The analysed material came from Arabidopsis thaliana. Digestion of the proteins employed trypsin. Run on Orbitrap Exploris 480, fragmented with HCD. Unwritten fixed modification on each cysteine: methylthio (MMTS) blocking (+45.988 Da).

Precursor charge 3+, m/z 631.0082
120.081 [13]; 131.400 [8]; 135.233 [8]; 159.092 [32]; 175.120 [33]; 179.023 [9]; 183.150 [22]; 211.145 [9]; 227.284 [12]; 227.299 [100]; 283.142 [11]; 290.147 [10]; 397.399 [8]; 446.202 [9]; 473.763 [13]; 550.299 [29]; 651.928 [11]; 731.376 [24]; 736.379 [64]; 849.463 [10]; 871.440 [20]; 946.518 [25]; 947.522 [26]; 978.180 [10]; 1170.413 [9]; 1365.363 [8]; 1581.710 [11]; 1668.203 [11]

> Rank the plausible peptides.
IPANYTALTPLWFLDR
Conf.: 99%

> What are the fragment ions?
| m/z | ion |
|---|---|
| 175.120 | y1 |
| 290.147 | y2 |
| 550.299 | y4 |
| 736.379 | y5 |
| 849.463 | y6 |
| 946.518 | y7 |
| 473.763 | y7++ |
| 211.145 | b2 |
| 731.376 | b7 |
| 183.150 | a2 |
| 283.142 | internal PAN |
| 446.202 | internal PANY |
| 120.081 | imm F |
| 159.092 | imm W |
| 947.522 | y7 isotope |